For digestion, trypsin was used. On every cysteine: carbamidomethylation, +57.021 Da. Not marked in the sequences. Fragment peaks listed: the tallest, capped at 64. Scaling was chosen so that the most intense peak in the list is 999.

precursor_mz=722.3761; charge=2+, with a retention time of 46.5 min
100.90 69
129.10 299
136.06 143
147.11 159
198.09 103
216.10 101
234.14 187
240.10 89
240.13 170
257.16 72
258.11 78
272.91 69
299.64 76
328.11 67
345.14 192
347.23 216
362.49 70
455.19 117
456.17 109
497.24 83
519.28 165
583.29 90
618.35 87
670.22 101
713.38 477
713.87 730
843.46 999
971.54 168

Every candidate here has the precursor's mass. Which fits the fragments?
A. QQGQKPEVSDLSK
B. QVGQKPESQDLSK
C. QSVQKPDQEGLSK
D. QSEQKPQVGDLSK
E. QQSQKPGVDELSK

Answer: D
Matches (b and y ions) = 3 for A, 3 for B, 4 for C, 9 for D and 3 for E.

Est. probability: 99%
Fragment ions: 843.46 (y8), 713.87 (precursor-NH3(2+)), 713.38 (precursor-H2O(2+)), 129.10 (y1-H2O), 347.23 (y3), 345.14 (b3), 234.14 (y2), 971.54 (y9), 519.28 (y5), 147.11 (y1), 455.19 (b4-H2O), 456.17 (b4-NH3), 198.09 (b2-H2O), 216.10 (b2), 240.10 (internal-EQ-H2O), 618.35 (y6), 497.24 (internal-PQVGD), 258.11 (internal-EQ), 257.16 (internal-QK), 328.11 (b3-NH3)